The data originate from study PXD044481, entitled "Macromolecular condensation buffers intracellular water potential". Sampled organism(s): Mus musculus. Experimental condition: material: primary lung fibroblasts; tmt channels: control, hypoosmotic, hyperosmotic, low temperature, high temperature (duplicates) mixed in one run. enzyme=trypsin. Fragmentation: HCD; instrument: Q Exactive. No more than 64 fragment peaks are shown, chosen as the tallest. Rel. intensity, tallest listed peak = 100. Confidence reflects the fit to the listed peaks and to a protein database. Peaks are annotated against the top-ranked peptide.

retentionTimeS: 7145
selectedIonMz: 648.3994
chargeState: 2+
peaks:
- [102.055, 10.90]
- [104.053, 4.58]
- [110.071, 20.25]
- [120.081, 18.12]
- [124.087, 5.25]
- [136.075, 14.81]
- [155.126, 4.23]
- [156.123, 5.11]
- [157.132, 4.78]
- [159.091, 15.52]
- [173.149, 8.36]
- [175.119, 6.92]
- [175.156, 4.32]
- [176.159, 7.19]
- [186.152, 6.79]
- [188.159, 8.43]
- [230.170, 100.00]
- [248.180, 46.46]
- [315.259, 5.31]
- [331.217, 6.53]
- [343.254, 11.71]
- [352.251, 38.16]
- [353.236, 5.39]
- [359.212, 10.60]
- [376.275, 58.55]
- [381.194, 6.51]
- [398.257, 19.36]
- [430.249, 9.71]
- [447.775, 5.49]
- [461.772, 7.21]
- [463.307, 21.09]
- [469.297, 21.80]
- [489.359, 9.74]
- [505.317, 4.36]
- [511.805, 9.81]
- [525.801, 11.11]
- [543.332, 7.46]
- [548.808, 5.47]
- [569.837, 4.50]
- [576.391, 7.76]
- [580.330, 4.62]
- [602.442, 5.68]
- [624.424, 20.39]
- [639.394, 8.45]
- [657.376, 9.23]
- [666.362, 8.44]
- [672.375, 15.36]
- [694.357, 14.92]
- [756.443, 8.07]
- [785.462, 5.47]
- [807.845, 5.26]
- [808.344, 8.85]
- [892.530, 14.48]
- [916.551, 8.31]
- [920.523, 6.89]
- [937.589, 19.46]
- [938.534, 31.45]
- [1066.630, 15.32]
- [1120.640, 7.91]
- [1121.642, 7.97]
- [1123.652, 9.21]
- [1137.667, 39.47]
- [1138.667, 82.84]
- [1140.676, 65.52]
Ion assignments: 376.275 -> y1; 937.589 -> y6; 469.297 -> y6^2; 359.212 -> b1; 430.249 -> b2; 543.332 -> b3; 920.523 -> b6; 331.217 -> a1; 892.530 -> a6; 639.394 -> parent-18^2; 102.055 -> imm E; 136.075 -> imm Y; 230.170 -> intact tag
Candidate: [TMT6plex]-EAILTYK[TMT6plex] (prob. 0.50)